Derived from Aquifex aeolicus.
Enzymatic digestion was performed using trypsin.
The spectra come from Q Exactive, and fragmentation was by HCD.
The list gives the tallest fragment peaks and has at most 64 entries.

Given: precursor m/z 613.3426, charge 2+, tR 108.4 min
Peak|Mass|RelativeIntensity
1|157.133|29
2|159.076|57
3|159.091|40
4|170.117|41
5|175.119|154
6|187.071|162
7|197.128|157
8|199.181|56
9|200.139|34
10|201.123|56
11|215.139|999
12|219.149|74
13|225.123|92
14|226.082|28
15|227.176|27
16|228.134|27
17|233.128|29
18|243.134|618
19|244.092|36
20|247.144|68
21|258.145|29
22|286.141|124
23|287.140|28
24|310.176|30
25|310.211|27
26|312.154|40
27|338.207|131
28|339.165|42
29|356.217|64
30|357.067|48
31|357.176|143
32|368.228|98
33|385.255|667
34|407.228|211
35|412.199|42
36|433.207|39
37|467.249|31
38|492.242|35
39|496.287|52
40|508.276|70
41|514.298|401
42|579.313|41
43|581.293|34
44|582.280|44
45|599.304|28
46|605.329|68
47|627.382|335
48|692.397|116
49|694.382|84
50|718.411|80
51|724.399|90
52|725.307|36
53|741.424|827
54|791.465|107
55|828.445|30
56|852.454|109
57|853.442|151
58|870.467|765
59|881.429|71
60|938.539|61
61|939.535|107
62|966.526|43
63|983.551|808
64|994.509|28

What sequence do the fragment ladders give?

The 2+ precursor ion, m/z 613.3426, has neutral mass 1224.671 Da.

We read the y series from the C-terminus, starting from water plus a proton (19.018):
y1 175.119: +156.101 = R
y3 385.255: +210.136 = possibly L/I + P (order not shown)
y4 514.298: +129.043 = E
y5 627.382: +113.084 = L/I
y6 741.424: +114.042 = N
y7 870.467: +129.043 = E
y8 983.551: +113.084 = L/I
Intact peptide (MH+) less the final y ion: 242.13 = possibly E + L/I, or K + N (order not shown)

b series from the N-terminal end, starting value H+ (1.007):
b2 243.134: +242.127 = possibly E + L/I, or K + N (order not shown)
b3 356.217: +113.083 = L/I
b5 599.304: +243.087 = possibly D + Q, or E + N, or G + W (order not shown)

From these steps alone: [242.127 Da]LENLE[210.136 Da]R. Read L as L or I.

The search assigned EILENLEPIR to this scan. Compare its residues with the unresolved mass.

242.127 = EI (calculated 242.127)
210.136 = PI (calculated 210.137)
Peptide mass: 1224.671 Da (calculated).

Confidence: 0.99
Fragment matches:
175.119 y1+
385.255 y3+
514.298 y4+
627.382 y5+
741.424 y6+
870.467 y7+
983.551 y8+
243.134 b2+
356.217 b3+
599.304 b5+
368.228 y3-NH3+
496.287 y4-H2O+
724.399 y6-NH3+
852.454 y7-H2O+
853.442 y7-NH3+
966.526 y8-NH3+
225.123 b2-H2O+
338.207 b3-H2O+
467.249 b4-H2O+
581.293 b5-H2O+
582.280 b5-NH3+
694.382 b6-H2O+
215.139 a2+
199.181 internal IL-CO
200.139 internal NL-CO
226.082 internal EN-H2O
227.176 internal IL
228.134 internal NL
244.092 internal EN
339.165 internal LEN-H2O
357.176 internal LEN